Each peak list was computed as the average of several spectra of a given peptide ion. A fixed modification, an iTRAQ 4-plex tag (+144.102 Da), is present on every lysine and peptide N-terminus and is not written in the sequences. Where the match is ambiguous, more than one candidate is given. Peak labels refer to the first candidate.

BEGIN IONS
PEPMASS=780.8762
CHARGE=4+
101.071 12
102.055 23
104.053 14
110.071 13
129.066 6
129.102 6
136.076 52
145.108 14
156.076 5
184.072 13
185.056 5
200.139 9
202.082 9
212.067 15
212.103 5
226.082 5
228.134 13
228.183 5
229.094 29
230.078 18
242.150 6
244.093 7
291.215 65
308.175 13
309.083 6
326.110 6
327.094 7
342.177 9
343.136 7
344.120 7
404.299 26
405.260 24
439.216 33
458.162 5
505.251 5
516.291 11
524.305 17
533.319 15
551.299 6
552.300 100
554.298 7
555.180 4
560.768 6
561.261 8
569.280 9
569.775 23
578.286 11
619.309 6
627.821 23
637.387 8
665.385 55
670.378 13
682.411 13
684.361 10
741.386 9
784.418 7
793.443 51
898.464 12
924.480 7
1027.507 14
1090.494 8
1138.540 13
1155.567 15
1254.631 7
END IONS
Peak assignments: 291.215 -> y1, 405.260 -> y2, 533.319 -> y3, 670.378 -> y4, 784.418 -> y5, 898.464 -> y6, 1027.507 -> y7, 1155.567 -> y8, 578.286 -> y8^2, 1254.631 -> y9, 627.821 -> y9^2, 684.361 -> y10^2, 741.386 -> y11^2, 308.175 -> b1, 439.216 -> b2, 552.300 -> b3, 665.385 -> b4, 793.443 -> b5, 924.480 -> b6, 516.291 -> y3-NH3, 505.251 -> y7-H2O^2, 1138.540 -> y8-NH3, 569.280 -> y8-H2O^2, 569.775 -> y8-NH3^2, 619.309 -> y9-NH3^2, 1090.494 -> y18-NH3^2, 524.305 -> a3, 637.387 -> a4, 184.072 -> SN-H2O internal, 200.139 -> NL-CO internal, 202.082 -> SN internal, 226.082 -> EN-H2O internal, 228.134 -> NL internal, 229.094 -> NN internal, 230.078 -> ND internal, 242.150 -> LQ internal, 244.093 -> EN internal, 342.177 -> NNL internal, 343.136 -> NNN internal, 344.120 -> NND internal, 458.162 -> NNDN internal, 101.071 -> imm. Q, 102.055 -> imm. E, 104.053 -> imm. M, 110.071 -> imm. H, 136.076 -> imm. Y, 145.108 -> tag ion
Proposed sequence: YMLLQMGSNNDNNNLVQENNHQNK (secure)
Formula: C123[13C]6H206N40[15N]2O44S2
Matched intensity: 86%
Bonds covered: 17 of 23

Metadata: Sample source (organism): Plasmodium falciparum. Precursor fragmentation: HCD.